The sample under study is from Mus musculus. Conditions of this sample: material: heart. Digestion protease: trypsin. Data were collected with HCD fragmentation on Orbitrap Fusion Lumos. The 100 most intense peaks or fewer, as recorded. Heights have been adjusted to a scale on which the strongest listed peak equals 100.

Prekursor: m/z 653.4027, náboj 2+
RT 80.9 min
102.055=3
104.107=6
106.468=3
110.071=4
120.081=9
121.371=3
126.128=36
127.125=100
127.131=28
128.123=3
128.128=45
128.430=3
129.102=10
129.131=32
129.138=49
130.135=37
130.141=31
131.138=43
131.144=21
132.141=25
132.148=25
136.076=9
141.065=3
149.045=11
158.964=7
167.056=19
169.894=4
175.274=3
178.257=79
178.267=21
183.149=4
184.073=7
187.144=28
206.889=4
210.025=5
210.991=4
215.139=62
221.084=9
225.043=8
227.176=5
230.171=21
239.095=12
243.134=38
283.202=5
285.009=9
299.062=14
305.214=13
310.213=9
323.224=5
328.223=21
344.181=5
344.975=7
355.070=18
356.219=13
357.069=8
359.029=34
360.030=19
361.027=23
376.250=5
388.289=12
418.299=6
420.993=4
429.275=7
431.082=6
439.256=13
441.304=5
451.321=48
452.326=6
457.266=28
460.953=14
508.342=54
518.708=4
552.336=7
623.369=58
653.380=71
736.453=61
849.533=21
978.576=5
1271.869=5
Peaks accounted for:
451.32	y1 +K(tmtpro)
508.34	y2 +G
623.37	y3 +D
736.45	y4 +L
849.53	y5 +I
978.58	y6 +E
215.14	b2 +TL
328.22	b3 +L
457.27	b4 +E
310.21	b3-H2O
439.26	b4-H2O
552.34	b5-H2O
187.14	a2
227.18	internal LL
243.13	internal LE
356.22	internal LLE
102.06	immonium E
305.21	tag ion
126.13	tag reporter
127.13	tag reporter
127.13	tag reporter
128.12	tag reporter
128.13	tag reporter
129.13	tag reporter
129.14	tag reporter
130.14	tag reporter
130.14	tag reporter
131.14	tag reporter
131.14	tag reporter
132.14	tag reporter
132.15	tag reporter
452.33	y1 13C
What it could be:
#1 TLLEILDGK(tmtpro), 0.99
Chemical formula: C53[13C]7H105N11[15N]2O18 | Monoisotopic mass: 1304.7876 Da | Precursor error: +2.5 ppm | Matched intensity: 64% | Bond coverage: 7 of 8 | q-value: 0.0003 | Protein match: Homer protein homolog 1 (Homer1, Q9Z2Y3) | Location: 340-348 | Observed mass: 1304.791 Da